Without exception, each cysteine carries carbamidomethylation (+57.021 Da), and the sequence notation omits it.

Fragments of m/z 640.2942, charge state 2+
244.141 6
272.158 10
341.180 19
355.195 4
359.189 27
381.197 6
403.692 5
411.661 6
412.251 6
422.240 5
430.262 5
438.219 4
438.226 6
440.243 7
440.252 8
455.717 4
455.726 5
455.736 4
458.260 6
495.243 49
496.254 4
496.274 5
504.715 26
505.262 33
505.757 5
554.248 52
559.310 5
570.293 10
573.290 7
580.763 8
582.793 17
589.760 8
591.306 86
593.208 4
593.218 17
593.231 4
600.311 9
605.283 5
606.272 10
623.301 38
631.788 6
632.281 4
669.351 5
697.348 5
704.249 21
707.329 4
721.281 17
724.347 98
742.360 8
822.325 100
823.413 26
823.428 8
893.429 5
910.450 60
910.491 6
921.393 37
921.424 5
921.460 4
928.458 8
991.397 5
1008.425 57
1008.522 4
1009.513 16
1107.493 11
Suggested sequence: TAVSVTQGGHS[Phospho]R - 0.99
Formula: C48H83N18O21P | Theoretical neutral mass: 1278.5718 Da | Precursor mass error: +1.6 ppm | Intensity explained: 83% | Backbone bonds with an ion: 7 of 11 | Stretches of unproven order: G8-R12
Peak identities: y(2)-H3PO4 (244.14), b(3) (272.16), b(4)-H2O (341.18), b(4) (359.19), y(3)-H3PO4 (381.20), y(7)^2+ (411.66), a(5) (430.26), y(4)-H3PO4 (438.22), b(5)-H2O (440.25), y(9)-H3PO4^2+ (455.73), b(5) (458.26), y(5)-H3PO4 (495.24), y(9)^2+ (504.72), y(10)-H3PO4^2+ (505.26), y(10)^2+ (554.25), b(6) (559.31), y(11)-H2O^2+ (580.76), y(11)^2+ (589.76), p-H3PO4^2+ (591.31), y(5) (593.22), y(6)-H3PO4 (623.30), p-NH3^2+ (631.79), b(7)-H2O (669.35), y(6)-NH3 (704.25), y(6) (721.28), y(7)-H3PO4 (724.35), y(7) (822.33), y(8)-H3PO4 (823.41), y(9)-H3PO4 (910.45), y(8) (921.39), y(9)-NH3 (991.40), y(9) (1008.43), y(10)-H3PO4 (1009.51), y(10) (1107.49)

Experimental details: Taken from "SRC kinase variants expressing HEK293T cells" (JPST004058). The specimen is from Homo sapiens. Recorded for this sample: strain: HEK293T; material: cell lysate; extract: TiO2 phosphopeptide enrichment. Proteins were subjected to digestion with trypsin.